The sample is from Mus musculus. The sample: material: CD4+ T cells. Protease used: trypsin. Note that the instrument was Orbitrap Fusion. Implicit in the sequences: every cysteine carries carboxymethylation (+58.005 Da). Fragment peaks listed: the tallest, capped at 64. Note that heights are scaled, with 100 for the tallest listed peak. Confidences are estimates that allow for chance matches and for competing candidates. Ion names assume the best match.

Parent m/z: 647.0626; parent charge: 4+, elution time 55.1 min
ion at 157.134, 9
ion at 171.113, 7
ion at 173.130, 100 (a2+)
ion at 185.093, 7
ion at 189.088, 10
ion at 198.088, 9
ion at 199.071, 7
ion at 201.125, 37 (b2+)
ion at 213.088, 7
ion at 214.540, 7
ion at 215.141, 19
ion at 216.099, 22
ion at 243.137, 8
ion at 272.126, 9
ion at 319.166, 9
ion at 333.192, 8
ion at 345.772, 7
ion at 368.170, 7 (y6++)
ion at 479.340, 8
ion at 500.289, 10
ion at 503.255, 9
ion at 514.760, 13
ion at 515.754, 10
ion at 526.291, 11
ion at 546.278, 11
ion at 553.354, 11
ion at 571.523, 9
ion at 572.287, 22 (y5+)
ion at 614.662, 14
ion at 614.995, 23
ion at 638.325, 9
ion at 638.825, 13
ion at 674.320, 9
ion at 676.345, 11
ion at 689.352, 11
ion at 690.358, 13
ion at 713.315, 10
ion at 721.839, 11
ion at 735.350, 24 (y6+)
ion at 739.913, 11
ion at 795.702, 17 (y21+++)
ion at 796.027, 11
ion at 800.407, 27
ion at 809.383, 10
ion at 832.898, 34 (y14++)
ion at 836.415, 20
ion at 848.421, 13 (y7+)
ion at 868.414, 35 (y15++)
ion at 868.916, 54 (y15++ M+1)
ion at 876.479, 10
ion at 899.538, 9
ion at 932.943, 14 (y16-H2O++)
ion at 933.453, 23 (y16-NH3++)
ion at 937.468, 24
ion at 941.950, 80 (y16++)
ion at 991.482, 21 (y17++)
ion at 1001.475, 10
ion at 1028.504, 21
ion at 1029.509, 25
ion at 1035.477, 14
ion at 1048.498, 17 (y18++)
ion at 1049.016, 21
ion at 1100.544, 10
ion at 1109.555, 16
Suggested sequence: SLSTTNVFACSDRPTVIYSSNHK (confidence 90%)
Error: -0.6 ppm
Matched intensity: 45%
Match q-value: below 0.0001
Source protein: DNA damage-binding protein 1 (Ddb1, Q3U1J4)
Species: Mus musculus
Neutral mass: 2584.221 Da
Order not fixed by the main ion series: S1-L2, S3-T5, C10-V16, S19-K23